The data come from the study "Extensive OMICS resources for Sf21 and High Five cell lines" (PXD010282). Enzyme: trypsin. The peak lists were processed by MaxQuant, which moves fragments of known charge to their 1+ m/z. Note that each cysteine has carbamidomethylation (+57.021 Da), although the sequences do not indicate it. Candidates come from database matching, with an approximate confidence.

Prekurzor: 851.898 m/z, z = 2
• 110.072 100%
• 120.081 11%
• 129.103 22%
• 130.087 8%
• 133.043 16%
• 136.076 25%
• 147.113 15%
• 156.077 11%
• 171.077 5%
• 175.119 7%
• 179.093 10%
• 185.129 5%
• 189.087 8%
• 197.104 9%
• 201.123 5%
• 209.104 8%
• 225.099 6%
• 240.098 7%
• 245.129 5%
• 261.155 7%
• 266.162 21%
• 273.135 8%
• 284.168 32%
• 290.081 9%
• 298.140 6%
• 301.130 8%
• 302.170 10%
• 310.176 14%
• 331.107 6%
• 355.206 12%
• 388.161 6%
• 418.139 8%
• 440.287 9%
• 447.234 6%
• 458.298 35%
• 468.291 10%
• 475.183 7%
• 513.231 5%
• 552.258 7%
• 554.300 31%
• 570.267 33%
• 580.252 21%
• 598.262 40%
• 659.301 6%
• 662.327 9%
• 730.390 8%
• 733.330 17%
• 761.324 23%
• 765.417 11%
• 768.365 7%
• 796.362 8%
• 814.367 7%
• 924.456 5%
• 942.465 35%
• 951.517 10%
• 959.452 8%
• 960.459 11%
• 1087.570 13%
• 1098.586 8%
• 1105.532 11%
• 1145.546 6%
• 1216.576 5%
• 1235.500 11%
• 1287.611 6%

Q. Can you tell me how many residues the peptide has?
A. 14 residues long.

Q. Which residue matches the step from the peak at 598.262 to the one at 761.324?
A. The residue matching the gap of 163.062 is tyrosine (Y), residue mass 163.063.

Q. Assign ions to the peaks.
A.
ion	m/z
y(1)	147.113
y(2)	284.168
y(3)	355.206
y(4)	468.291
y(6)	730.390
y(8)	942.465
y(9)	1105.532
b(5)	598.262
b(6)	761.324
b(10)	1235.500
y(1)-H2O	129.103
y(1)-NH3	130.087
y(2)-H2O	266.162
y(8)-H2O	924.456
b(5)-H2O	580.252
a(5)	570.267
a(6)	733.330
int(LA)	185.129
int(SH-CO)	197.104
int(AH)	209.104
int(SH)	225.099
int(HY-CO)	273.135
int(HY)	301.130
int(YSH)	388.161
int(PDFD)	475.183
int(PDFDLA)	659.301
imm(H)	110.072
imm(F)	120.081
imm(Y)	136.076

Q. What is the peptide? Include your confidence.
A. [Gln->pyro-Glu]-QVYSHYPDFDLAHK
Certainty: 99%

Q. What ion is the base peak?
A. Ion: imm(H). m/z: 110.072. Corresponds to the immonium ion of histidine.

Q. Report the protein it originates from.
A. Protein DEK (LOC118277058, A0A9R0DFS1, Spodoptera frugiperda), residues 620 to 633; it is shared, with other genes numbering 2.